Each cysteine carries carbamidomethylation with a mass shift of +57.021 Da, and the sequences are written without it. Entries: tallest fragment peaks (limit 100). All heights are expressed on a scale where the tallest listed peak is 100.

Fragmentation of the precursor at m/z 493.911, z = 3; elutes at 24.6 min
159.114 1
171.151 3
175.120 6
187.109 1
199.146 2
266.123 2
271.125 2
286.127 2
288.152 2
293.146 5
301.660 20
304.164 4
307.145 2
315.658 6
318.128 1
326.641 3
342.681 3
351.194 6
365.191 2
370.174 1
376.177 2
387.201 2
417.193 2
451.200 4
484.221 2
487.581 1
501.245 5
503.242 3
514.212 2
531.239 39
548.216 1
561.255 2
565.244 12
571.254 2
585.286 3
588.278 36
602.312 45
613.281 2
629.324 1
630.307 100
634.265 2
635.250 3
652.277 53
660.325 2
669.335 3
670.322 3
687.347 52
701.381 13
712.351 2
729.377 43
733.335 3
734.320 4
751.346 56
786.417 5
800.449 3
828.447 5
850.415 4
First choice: MRENVVVSNM[Oxidation]ER
Est. probability: 99%
Mods: oxidation on M10
Source protein: tRNA wybutosine-synthesizing protein 2 homolog (TRMT12, Q53H54)
Position in protein: 1-12
Protein's organism: Homo sapiens
Measured neutral mass: 1478.711 Da
Order not shown by the fragments: M1-R2
Annotated peaks: 175.120 -> y1 | 304.164 -> y2 | 451.200 -> y3 | 565.244 -> y4 | 652.277 -> y5 | 326.641 -> y5++ | 751.346 -> y6 | 376.177 -> y6++ | 850.415 -> y7 | 288.152 -> b2 | 417.193 -> b3 | 531.239 -> b4 | 266.123 -> b4++ | 630.307 -> b5 | 315.658 -> b5++ | 729.377 -> b6 | 365.191 -> b6++ | 828.447 -> b7 | 387.201 -> y3-CH4SO | 501.245 -> y4-CH4SO | 548.216 -> y4-NH3 | 634.265 -> y5-H2O | 635.250 -> y5-NH3 | 318.128 -> y5-NH3++ | 687.347 -> y6-CH4SO | 733.335 -> y6-H2O | 734.320 -> y6-NH3 | 786.417 -> y7-CH4SO | 588.278 -> y10-NH3++ | 271.125 -> b2-NH3 | 514.212 -> b4-NH3 | 613.281 -> b5-NH3 | 307.145 -> b5-NH3++ | 712.351 -> b6-NH3 | 503.242 -> a4 | 602.312 -> a5 | 701.381 -> a6 | 800.449 -> a7 | 159.114 -> internal VS-CO | 171.151 -> internal VV-CO | 187.109 -> internal VS | 199.146 -> internal VV

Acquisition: Source organism: Homo sapiens. The peptides come from proteins digested with trypsin. Fragmentation was done with HCD.